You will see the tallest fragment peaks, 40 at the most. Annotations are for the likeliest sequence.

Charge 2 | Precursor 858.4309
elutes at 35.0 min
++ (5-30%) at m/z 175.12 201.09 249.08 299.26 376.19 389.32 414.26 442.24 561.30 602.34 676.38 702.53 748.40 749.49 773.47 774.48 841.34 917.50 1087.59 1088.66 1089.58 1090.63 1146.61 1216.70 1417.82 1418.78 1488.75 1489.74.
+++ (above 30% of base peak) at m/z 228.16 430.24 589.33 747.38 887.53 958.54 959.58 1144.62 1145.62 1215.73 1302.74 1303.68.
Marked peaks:
175.12,y1
389.32,y3
589.33,y5
702.53,y6
773.47,y7
887.53,y8
958.54,y9
1087.59,y10
1144.62,y11
1215.73,y12
1302.74,y13
1417.82,y14
1488.75,y15
228.16,b2
299.26,b3
414.26,b4
959.58,y9 13C
1088.66,y10 13C
1145.62,y11 13C
1216.70,y12 13C
1303.68,y13 13C
1489.74,y15 13C
Best candidate: LNADSAGEANALAELTR
Reliability: confident, 99%
Modified residues: none
Elemental formula: C70H118N22O28
Monoisotopic mass: 1714.8486 Da
Precursor error: -0.8 ppm
Bond coverage: 13 of 16
Observed mass: 1714.847 Da
Stretches of unproven order: L1-N2, A13-E14, L15-T16

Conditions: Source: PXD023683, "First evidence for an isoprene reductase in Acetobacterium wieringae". The sample: organism: enrichment culture (Acetobacterium wieringae and Comamonas sp.); material: cells; medium: H2/bicarbonate minimal medium; treatment: no isoprene; time: 10 days. Proteolytic enzyme: trypsin. Acquisition details: instrument Orbitrap Fusion Lumos, fragmentation HCD. Fragment m/z values are accurate only to about 0.5.